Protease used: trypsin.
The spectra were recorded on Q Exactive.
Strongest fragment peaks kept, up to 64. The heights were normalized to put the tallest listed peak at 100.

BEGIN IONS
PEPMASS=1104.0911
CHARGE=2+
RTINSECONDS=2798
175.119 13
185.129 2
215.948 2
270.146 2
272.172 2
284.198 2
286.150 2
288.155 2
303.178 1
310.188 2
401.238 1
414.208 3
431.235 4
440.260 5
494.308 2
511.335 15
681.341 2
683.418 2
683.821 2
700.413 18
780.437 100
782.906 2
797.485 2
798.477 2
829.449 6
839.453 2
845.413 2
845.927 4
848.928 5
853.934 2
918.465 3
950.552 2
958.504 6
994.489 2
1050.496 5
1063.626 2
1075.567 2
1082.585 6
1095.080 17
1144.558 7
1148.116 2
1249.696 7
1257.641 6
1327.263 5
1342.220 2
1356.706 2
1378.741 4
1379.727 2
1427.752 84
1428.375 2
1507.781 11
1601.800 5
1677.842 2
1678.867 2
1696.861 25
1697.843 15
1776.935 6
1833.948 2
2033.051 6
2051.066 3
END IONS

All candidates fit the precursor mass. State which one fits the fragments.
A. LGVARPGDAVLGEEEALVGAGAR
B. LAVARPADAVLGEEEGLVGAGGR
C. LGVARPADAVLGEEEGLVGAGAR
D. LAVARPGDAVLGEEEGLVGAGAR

D fits best. Number of matched b and y ions: 8 for A, 7 for B, 21 for C and 26 for D.

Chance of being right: 99%
Fragment matches: 175.119 [y1] | 185.129 [b2] | 284.198 [b3] | 286.150 [y3-NH3] | 303.178 [y3] | 414.208 [y5-NH3] | 431.235 [y5] | 494.308 [b5-NH3] | 511.335 [b5] | 700.413 [y8] | 780.437 [b8] | 782.906 [b16²⁺] | 829.449 [y9] | 839.453 [b17²⁺] | 848.928 [y18²⁺] | 918.465 [y19-NH3²⁺] | 950.552 [b10] | 958.504 [y10] | 1063.626 [b11] | 1095.080 [parent-H2O²⁺] | 1144.558 [y12] | 1249.696 [b13] | 1257.641 [y13] | 1356.706 [y14] | 1378.741 [b14] | 1427.752 [y15] | 1507.781 [b15] | 1678.867 [y18-H2O] | 1696.861 [y18] | 1776.935 [b18] | 1833.948 [b19] | 2033.051 [b22]